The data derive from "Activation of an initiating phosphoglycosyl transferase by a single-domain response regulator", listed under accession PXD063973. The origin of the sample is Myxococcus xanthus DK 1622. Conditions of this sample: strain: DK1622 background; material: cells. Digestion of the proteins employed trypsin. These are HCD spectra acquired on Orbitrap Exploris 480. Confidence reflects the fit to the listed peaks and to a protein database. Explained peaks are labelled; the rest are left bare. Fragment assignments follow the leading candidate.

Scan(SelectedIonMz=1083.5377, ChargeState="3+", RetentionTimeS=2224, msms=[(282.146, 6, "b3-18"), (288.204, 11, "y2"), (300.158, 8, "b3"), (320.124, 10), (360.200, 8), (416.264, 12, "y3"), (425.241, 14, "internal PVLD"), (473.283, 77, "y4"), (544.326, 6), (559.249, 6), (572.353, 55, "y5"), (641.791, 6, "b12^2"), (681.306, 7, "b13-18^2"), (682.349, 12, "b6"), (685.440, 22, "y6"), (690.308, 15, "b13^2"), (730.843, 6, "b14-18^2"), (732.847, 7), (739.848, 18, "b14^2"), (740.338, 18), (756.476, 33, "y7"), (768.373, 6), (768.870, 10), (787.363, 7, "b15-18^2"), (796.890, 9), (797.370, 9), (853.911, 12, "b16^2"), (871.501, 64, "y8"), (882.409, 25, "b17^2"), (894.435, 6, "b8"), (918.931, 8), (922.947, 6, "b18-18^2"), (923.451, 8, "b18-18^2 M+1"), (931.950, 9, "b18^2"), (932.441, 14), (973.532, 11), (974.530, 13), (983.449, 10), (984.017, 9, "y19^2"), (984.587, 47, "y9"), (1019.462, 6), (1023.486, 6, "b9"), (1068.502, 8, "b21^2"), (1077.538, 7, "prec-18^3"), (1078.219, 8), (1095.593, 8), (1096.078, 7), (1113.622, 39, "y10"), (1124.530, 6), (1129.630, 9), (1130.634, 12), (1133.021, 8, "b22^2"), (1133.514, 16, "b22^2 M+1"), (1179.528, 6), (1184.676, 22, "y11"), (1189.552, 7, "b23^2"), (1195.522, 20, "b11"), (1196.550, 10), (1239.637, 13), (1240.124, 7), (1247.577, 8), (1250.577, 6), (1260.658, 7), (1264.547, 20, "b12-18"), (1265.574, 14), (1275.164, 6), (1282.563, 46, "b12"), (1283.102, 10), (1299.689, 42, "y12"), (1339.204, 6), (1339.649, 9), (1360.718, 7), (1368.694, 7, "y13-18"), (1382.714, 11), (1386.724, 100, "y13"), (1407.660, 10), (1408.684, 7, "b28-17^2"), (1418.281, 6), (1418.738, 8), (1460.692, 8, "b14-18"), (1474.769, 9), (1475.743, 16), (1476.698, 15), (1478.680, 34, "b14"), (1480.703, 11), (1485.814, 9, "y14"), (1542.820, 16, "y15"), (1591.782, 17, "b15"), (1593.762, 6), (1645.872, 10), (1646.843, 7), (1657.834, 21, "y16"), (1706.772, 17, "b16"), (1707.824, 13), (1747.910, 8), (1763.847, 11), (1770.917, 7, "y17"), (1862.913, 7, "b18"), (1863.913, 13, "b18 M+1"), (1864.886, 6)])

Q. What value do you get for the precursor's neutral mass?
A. A neutral mass of 3247.591 Da follows from (m/z − 1.00728) × 3.

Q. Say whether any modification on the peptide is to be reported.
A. None to report.

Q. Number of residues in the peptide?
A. Number of residues: 31.

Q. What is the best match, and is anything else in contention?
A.
- EVAPERPDEGDSPVLDGVSDAELDAIVGQLR (prob. 0.99)
Another precursor seems to contribute: DGFVTGIDTEGVGMAAVALGAGR, charge 2, m/z 1082.54; its peaks: b3 320.12, y4 360.20, y6 544.33, y11 973.53